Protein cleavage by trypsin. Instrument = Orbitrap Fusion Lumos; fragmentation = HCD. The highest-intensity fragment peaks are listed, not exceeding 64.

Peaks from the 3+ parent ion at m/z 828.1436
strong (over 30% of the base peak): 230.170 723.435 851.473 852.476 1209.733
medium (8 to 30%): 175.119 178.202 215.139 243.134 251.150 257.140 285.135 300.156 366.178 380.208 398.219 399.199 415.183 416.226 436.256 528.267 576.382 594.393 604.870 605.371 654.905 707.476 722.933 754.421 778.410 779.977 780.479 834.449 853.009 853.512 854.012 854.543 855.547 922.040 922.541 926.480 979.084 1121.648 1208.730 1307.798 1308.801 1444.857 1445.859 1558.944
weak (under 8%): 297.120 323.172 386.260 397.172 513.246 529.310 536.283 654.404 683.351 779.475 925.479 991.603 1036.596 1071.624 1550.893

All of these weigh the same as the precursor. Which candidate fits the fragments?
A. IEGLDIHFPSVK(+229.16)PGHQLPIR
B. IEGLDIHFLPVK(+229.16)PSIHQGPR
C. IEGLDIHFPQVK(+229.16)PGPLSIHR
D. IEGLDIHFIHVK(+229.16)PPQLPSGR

D fits best. b and y ions that find a matching peak: 8 for A, 10 for B, 9 for C and 18 for D.

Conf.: almost certain, 99%
Explained peaks:
* 175.119 = y1
* 416.226 = y4
* 529.310 = y5
* 754.421 = y7
* 851.473 = y8
* 1208.730 = y9
* 604.870 = y9²⁺
* 1307.798 = y10
* 654.404 = y10²⁺
* 1444.857 = y11
* 722.933 = y11²⁺
* 779.475 = y12²⁺
* 853.009 = y13²⁺
* 243.134 = b2
* 300.156 = b3
* 528.267 = b5
* 778.410 = b7
* 925.479 = b8
* 398.219 = y4-H2O
* 399.199 = y4-NH3
* 834.449 = y8-NH3
* 215.139 = a2
* 323.172 = internal PPQ
* 366.178 = internal DIH
* 415.183 = internal EGLD
* 436.256 = internal PPQL
* 513.246 = internal DIHF
* 594.393 = internal HVK(+229.16)
* 707.476 = internal IHVK(+229.16)
* 230.170 = tag ion
* 852.476 = y8 M+1
* 853.512 = y13²⁺ M+1
* 854.012 = y13²⁺ M+2
* 926.480 = b8 M+1
* 1308.801 = y10 M+1